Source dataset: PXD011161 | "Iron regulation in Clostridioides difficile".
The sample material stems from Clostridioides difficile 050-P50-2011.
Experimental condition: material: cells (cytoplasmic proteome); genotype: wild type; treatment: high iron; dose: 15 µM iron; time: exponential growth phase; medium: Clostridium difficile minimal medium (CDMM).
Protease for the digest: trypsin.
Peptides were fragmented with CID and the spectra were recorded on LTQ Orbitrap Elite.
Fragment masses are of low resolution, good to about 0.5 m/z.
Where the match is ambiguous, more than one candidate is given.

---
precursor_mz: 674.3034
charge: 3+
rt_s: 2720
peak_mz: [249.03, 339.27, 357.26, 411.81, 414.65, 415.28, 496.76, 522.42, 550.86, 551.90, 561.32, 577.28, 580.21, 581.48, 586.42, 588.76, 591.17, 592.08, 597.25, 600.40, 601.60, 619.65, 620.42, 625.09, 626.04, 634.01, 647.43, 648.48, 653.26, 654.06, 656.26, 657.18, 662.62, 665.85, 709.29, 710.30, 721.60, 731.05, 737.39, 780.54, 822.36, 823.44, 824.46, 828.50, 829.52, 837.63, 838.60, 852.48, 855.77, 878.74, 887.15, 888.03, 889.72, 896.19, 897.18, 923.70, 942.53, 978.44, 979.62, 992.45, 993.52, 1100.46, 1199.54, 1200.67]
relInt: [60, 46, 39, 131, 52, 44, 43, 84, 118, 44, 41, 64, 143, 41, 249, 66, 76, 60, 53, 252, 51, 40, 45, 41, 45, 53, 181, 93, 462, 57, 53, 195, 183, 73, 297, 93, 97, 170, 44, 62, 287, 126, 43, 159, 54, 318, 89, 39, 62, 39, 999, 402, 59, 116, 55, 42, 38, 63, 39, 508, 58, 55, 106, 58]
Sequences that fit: {"TM[+15.9949]VNVSHEEGVLEM[+15.9949]EER": "99%"}
Mods: oxidation on M2 and oxidation on M14
Chemical formula: C81H133N23O33S2
Error: +0.3 ppm
Precursor neutral mass: 2019.888 Da
Peak annotations: b(2) at 249.03, y(6) 2+ at 411.81, y(3)-H2O at 415.28, b(9) 2+ at 522.42, b(10) 2+ at 550.86, b(5) at 561.32, y(4) at 580.21, b(11) 2+ at 600.40, b(12) 2+ at 657.18, y(5) at 709.29, y(5) 13C at 710.30, b(13) 2+ at 721.60, y(12) 2+ at 731.05, y(13) 2+ at 780.54, y(6) at 822.36, y(6) 13C at 823.44, y(14)-H2O 2+ at 828.50, y(14) 2+ at 837.63, y(15) 2+ at 887.15, y(8) at 978.44, y(8) 13C at 979.62, b(10) at 1100.46, b(11) at 1199.54, b(11) 13C at 1200.67